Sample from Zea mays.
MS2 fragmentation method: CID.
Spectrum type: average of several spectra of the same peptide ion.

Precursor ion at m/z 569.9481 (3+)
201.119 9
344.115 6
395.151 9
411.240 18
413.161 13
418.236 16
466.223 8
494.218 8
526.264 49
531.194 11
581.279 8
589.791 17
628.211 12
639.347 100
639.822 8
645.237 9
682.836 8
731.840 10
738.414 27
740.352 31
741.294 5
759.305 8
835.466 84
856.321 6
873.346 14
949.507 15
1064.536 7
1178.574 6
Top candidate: EVN[+0.9840]SVNDNPVIDVHR (high, 99%)
Mods: deamidation on N3
Elemental formula: C71H114N22O27
Calculated mass: 1706.8224 Da
Share of listed intensity explained: 87%
Bonds covered: 10 of 14
Protein: Phenylalanine/tyrosine ammonia-lyase (PAL1, Q8VXG7)
Protein positions: 364-378
Protein's organism: Zea mays
Marked peaks:
a2 201.119
NDN internal 344.115
y3 411.240
b4-18 413.161
y7(2+) 418.236
y4 526.264
y10-17(2+) 581.279
y10(2+) 589.791
y5 639.347
y12(2+) 682.836
y13-17(2+) 731.840
y6 738.414
y13(2+) 740.352
b7-18 741.294
b7 759.305
y7 835.466
b8-17 856.321
b8 873.346
y8 949.507
y9 1064.536
y10 1178.574